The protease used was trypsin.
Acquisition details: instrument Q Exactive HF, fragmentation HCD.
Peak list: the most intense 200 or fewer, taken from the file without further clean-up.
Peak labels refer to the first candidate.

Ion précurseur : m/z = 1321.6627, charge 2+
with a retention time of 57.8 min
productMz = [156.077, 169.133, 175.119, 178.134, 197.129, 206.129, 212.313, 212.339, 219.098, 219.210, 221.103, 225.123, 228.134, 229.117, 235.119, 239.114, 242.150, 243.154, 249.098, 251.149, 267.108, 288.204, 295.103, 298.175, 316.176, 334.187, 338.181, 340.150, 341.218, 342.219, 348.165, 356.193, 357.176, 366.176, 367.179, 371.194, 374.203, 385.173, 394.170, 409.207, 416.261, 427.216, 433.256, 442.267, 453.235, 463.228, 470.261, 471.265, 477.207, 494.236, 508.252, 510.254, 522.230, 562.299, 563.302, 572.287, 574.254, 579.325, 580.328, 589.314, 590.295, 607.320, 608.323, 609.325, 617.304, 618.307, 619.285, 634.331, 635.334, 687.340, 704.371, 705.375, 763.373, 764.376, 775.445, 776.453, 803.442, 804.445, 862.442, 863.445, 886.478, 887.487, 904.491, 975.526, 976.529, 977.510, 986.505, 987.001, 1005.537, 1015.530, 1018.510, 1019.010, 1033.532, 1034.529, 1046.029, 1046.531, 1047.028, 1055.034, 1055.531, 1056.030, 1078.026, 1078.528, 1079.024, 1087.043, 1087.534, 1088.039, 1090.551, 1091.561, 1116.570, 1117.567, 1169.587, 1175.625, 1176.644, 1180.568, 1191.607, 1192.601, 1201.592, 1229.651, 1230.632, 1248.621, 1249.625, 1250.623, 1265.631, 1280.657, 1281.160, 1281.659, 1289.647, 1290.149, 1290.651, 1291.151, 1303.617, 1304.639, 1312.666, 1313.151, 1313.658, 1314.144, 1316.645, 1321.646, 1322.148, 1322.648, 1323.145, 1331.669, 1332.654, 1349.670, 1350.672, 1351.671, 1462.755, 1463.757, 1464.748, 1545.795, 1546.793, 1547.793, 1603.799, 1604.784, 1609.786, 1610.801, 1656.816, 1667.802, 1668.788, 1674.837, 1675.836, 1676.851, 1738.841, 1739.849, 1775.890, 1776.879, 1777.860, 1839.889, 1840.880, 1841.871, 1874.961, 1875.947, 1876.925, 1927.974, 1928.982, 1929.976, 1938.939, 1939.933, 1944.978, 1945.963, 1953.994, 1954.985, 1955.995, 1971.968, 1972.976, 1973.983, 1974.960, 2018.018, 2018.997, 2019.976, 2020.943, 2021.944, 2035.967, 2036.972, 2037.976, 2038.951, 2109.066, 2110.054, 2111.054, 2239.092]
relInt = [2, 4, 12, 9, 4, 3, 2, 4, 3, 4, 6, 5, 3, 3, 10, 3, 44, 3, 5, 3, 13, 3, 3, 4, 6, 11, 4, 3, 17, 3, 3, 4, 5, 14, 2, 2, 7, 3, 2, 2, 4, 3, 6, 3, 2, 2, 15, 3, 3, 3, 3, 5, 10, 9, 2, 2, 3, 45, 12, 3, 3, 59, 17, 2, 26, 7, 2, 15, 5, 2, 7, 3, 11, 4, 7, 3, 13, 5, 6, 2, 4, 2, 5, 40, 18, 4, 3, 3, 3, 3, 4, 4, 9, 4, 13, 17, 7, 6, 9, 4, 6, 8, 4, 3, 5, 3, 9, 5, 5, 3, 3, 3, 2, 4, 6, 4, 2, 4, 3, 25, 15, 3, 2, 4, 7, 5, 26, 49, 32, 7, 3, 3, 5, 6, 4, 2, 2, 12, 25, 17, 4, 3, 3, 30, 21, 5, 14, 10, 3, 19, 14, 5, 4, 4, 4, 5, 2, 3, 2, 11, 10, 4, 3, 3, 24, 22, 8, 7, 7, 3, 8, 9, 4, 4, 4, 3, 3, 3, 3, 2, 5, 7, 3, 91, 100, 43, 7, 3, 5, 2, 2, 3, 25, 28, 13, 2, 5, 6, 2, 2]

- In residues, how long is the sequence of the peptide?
  A total of 22 residues.

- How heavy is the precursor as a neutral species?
  It is 2641.311 Da, since (m/z − 1.00728) × 2 gives that value.

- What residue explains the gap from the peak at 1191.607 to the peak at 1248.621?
  For a gap of 57.014, the match is glycine (G), with residue mass 57.021.

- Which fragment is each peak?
  175.119 = y1, 288.204 = y2, 416.261 = y3, 634.331 = y4, 763.373 = y5, 862.442 = y6, 975.526 = y7, 1090.551 = y8, 1191.607 = y9, 1248.621 = y10, 1349.670 = y11, 1462.755 = y12, 1609.786 = y13, 1738.841 = y14, 1839.889 = y15, 1938.939 = y16, 1018.510 = y17^2, 1087.043 = y18^2, 242.150 = b2, 341.218 = b3, 470.261 = b4, 607.320 = b5, 704.371 = b6, 803.442 = b7, 904.491 = b8, 1033.532 = b9, 1180.568 = b10, 1667.802 = b15, 617.304 = y4-NH3, 1331.669 = y11-H2O, 1332.654 = y11-NH3, 1545.795 = y13-CH4SO, 1674.837 = y14-CH4SO, 1775.890 = y15-CH4SO, 1874.961 = y16-CH4SO, 986.505 = y17-CH4SO^2, 2109.066 = y18-CH4SO, 1055.034 = y18-CH4SO^2, 1078.026 = y18-H2O^2, 225.123 = b2-NH3, 453.235 = b4-NH3, 589.314 = b5-H2O, 590.295 = b5-NH3, 687.340 = b6-NH3, 886.478 = b8-H2O, 1015.530 = b9-H2O, 1116.570 = b10-CH4SO, 1229.651 = b11-CH4SO, 1603.799 = b15-CH4SO, 442.267 = a4, 579.325 = a5, 775.445 = a7, 1005.537 = a9, 1312.666 = parent-H2O^2, 1313.151 = parent-NH3^2, 169.133 = internal PV-CO, 197.129 = internal PV, 228.134 = internal QV, 229.117 = internal VE, 235.119 = internal HP, 239.114 = internal EH-CO, 249.098 = internal EH-H2O, 267.108 = internal EH, 298.175 = internal PVT, 334.187 = internal HPV, 348.165 = internal VEH-H2O, 357.176 = internal QVE, 366.176 = internal VEH, 427.216 = internal PVTE, 463.228 = internal VEHP, 494.236 = internal QVEH, 574.254 = internal PVTEM[+15.9949], 243.154 = b2 13C, 342.219 = b3 13C, 367.179 = internal VEH 13C, 471.265 = b4 13C, 580.328 = a5 13C, 608.323 = b5 13C, 609.325 = b5 13C2, 618.307 = y4-NH3 13C, 635.334 = y4 13C, 705.375 = b6 13C, 764.376 = y5 13C, 776.453 = a7 13C, 804.445 = b7 13C, 863.445 = y6 13C, 887.487 = b8-H2O 13C, 976.529 = y7 13C, 987.001 = y17-CH4SO^2 13C, 1019.010 = y17^2 13C, 1034.529 = b9 13C, 1055.531 = y18-CH4SO^2 13C, 1056.030 = y18-CH4SO^2 13C2, 1078.528 = y18-H2O^2 13C, 1079.024 = y18-H2O^2 13C2, 1091.561 = y8 13C, 1117.567 = b10-CH4SO 13C, 1192.601 = y9 13C, 1249.625 = y10 13C, 1250.623 = y10 13C2, 1313.658 = parent-NH3^2 13C, 1350.672 = y11 13C, 1351.671 = y11 13C2, 1463.757 = y12 13C, 1546.793 = y13-CH4SO 13C, 1547.793 = y13-CH4SO 13C2, 1610.801 = y13 13C, 1675.836 = y14-CH4SO 13C, 1676.851 = y14-CH4SO 13C2, 1739.849 = y14 13C, 1776.879 = y15-CH4SO 13C, 1840.880 = y15 13C, 1841.871 = y15 13C2, 1939.933 = y16 13C, 2110.054 = y18-CH4SO 13C, 2111.054 = y18-CH4SO 13C2

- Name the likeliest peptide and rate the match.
  LQVEHPVTEM[+15.9949]ITGTDLVEW[+31.9898]QLR 0.90

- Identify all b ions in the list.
  b2, b3, b4, b5, b6, b7, b8, b9, b10 and b15.